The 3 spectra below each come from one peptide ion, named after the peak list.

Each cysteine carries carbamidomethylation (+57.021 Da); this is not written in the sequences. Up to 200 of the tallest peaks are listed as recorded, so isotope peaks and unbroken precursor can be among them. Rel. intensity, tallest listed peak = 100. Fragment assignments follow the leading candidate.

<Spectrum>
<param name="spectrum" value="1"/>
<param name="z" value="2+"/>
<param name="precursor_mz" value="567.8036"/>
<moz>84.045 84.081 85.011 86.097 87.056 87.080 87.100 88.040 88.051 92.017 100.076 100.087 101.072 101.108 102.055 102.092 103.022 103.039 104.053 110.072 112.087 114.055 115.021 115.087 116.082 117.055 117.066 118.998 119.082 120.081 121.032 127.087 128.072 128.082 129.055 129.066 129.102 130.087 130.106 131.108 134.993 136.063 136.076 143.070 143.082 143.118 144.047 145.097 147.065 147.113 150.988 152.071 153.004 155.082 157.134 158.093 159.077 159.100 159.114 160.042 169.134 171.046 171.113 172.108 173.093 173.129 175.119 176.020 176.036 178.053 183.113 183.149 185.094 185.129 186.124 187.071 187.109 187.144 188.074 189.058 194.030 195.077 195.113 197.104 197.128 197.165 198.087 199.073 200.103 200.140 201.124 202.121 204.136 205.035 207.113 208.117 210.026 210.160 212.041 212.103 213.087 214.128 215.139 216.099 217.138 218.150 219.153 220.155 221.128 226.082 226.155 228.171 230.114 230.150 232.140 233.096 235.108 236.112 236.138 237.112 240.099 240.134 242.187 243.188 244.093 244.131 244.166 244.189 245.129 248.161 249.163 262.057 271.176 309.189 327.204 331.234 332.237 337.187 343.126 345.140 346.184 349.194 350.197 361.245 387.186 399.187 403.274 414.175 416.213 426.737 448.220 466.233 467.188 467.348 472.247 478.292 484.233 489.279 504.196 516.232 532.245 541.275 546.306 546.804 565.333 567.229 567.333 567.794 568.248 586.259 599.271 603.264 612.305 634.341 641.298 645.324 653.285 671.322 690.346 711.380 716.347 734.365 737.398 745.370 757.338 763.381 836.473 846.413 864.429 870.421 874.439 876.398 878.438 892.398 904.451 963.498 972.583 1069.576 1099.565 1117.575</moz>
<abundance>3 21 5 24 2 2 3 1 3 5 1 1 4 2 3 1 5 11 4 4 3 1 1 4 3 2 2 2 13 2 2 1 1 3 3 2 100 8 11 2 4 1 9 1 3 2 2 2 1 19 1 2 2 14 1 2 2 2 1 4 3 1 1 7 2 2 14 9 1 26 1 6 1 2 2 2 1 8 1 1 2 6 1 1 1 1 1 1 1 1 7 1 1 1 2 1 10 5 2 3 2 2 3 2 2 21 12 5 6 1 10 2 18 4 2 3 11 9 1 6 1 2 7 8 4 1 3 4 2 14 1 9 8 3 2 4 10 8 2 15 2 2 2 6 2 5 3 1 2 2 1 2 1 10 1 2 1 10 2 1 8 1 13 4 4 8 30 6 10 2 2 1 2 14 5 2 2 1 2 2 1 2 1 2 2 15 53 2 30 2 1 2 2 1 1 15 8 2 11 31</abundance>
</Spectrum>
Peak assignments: 84.045 (imm E-H2O), 84.081 (imm K-NH3), 86.097 (imm L/I), 87.100 (imm L/I isotope), 101.108 (imm K), 102.055 (imm E), 129.102 (y1-H2O), 130.087 (y1-NH3), 130.106 (y1-H2O isotope), 131.108 (y1-H2O 2nd isotope), 147.113 (y1), 172.108 (b1), 230.150 (y2-H2O), 248.161 (y2), 249.163 (y2 isotope), 271.176 (b2), 361.245 (y3), 634.341 (y6), 645.324 (b6), 745.370 (y7-H2O), 757.338 (b7-NH3), 763.381 (y7), 846.413 (y8-H2O), 864.429 (y8), 870.421 (b8-NH3), 963.498 (y9)
Candidate: (+43.01)-KVTESGEITK (90%)
Elemental formula: C47H83N13O19
Theoretical neutral mass: 1133.5928 Da
Intensity explained: 29%
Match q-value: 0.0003

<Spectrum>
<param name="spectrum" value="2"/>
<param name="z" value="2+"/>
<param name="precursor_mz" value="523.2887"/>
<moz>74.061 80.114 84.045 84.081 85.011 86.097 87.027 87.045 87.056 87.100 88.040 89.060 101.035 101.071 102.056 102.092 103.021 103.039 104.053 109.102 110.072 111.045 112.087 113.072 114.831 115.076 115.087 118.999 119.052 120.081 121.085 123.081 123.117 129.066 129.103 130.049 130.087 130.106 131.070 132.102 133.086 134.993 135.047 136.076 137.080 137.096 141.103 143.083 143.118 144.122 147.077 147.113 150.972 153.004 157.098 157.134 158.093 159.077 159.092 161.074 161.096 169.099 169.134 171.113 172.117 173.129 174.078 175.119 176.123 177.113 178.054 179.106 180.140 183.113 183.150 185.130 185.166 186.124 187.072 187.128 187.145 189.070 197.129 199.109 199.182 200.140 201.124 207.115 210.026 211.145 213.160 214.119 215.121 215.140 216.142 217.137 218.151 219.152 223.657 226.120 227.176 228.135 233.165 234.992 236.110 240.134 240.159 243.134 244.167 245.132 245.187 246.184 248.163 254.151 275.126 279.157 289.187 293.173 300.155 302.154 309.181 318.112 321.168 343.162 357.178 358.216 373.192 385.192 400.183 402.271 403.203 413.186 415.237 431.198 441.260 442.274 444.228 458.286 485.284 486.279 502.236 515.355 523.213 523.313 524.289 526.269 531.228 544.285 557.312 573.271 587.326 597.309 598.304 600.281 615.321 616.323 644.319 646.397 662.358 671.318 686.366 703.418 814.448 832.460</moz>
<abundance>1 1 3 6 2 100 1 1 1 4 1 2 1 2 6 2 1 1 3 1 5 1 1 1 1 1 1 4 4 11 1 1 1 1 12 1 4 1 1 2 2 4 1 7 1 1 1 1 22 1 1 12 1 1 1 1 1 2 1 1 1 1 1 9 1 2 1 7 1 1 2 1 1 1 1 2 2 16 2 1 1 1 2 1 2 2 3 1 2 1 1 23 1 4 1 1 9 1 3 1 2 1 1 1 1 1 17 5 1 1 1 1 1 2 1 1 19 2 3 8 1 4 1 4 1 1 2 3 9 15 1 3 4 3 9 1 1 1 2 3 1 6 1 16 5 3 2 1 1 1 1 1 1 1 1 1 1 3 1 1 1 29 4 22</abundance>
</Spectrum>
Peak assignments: 84.045 (imm E-H2O), 84.081 (imm K-NH3), 86.097 (imm L/I), 101.035 (b1), 102.056 (imm E), 104.053 (imm M), 115.087 (int AA-CO), 129.103 (y1-H2O), 130.087 (y1-NH3), 130.106 (y1-H2O isotope), 143.083 (int AA), 147.113 (y1), 157.134 (int LA-CO), 159.077 (int EG-CO), 161.074 (int GM-CO), 185.130 (int LA), 186.124 (a2), 187.072 (int EG), 187.128 (a2 isotope), 189.070 (int GM), 199.182 (int IL-CO), 200.140 (y2-H2O), 201.124 (y2-NH3), 214.119 (b2), 215.121 (b2 isotope), 215.140 (int IE-CO), 216.142 (int IE-CO isotope), 217.137 (int MI-CO), 218.151 (y2), 219.152 (y2 isotope), 227.176 (int IL), 243.134 (int IE), 245.132 (int MI), 289.187 (y3), 300.155 (int IEG), 302.154 (int GMI), 318.112 (int EGM), 343.162 (b3), 358.216 (int MIL), 400.183 (b4), 402.271 (y4), 415.237 (int GMIL), 431.198 (int IEGM), 515.355 (y5), 531.228 (b5), 646.397 (y6), 703.418 (y7), 814.448 (y8-H2O), 832.460 (y8)
Candidate: (+43.01)-GIEGMILAAK (85%)
Elemental formula: C45H80N12O14S
Theoretical neutral mass: 1044.5638 Da
Intensity explained: 61%
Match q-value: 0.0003

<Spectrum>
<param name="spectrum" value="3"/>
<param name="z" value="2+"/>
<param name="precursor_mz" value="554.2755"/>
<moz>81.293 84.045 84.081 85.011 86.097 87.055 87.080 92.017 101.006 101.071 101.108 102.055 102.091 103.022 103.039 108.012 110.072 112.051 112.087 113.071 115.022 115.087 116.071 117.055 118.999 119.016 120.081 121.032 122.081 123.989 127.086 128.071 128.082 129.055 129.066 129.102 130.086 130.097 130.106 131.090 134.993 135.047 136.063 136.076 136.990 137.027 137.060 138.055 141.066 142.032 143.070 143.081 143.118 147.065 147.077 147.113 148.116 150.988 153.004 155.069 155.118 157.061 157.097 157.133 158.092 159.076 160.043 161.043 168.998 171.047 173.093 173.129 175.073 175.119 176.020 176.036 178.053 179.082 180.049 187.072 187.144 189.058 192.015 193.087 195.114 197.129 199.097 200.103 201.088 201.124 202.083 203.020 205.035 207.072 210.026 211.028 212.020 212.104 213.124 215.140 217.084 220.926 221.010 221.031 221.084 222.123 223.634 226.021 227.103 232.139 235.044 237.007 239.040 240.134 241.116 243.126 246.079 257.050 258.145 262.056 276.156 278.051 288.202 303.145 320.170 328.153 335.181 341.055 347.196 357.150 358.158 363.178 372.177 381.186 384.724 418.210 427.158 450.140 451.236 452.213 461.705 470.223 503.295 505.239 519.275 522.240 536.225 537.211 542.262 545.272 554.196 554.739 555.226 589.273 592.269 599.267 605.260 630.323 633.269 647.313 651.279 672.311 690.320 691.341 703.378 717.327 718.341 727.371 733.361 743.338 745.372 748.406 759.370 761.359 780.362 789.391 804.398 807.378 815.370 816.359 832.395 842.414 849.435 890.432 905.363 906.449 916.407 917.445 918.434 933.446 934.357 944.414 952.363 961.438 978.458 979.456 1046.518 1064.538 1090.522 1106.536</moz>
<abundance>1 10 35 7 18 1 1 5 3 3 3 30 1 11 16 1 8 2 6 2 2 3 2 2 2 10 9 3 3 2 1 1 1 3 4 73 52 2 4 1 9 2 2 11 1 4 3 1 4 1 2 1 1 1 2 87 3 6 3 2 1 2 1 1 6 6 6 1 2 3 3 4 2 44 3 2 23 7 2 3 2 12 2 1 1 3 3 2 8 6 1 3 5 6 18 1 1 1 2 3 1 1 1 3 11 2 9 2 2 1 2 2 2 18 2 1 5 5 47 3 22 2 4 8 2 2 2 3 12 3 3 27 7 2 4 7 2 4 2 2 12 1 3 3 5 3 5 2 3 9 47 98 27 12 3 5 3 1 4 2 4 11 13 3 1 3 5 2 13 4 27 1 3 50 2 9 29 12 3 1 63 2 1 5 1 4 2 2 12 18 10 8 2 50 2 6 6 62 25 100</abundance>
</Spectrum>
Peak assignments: 84.045 (imm E-H2O), 84.081 (imm K-NH3), 101.108 (imm K), 102.055 (imm E), 112.087 (imm R-NH3), 129.102 (y1-H2O), 130.086 (y1-NH3), 130.106 (y1-H2O isotope), 131.090 (y1-NH3 isotope), 136.076 (imm Y), 147.113 (y1), 148.116 (y1 isotope), 179.082 (a1), 258.145 (y2-H2O), 276.156 (y2), 328.153 (int PET), 335.181 (a2), 347.196 (y3), 363.178 (b2), 372.177 (b6-H2O(2+)), 381.186 (b6(2+)), 451.236 (y8(2+)), 470.223 (int PETAA), 519.275 (y5), 545.272 (precursor-H2O(2+)), 589.273 (b4), 599.267 (int PETAAE), 672.311 (b5-H2O), 690.320 (b5), 733.361 (a6), 745.372 (y7), 761.359 (b6), 804.398 (a7), 815.370 (b7-NH3), 832.395 (b7), 933.446 (a8), 944.414 (b8-NH3), 961.438 (b8)
Candidate: (+43.01)-YRPETAAEK (85%)
Elemental formula: C47H74N14O17
Theoretical neutral mass: 1106.5356 Da
Intensity explained: 43%
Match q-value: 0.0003

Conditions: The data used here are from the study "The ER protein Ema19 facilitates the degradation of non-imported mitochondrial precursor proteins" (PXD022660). Species in the dataset: Chlamydomonas reinhardtii and Saccharomyces cerevisiae. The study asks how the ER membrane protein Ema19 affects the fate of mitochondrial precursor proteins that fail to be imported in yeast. The proteins had been digested by trypsin. What were the spectra measured on? Q Exactive HF. The software merged each recognised isotope cluster into one peak at charge 1.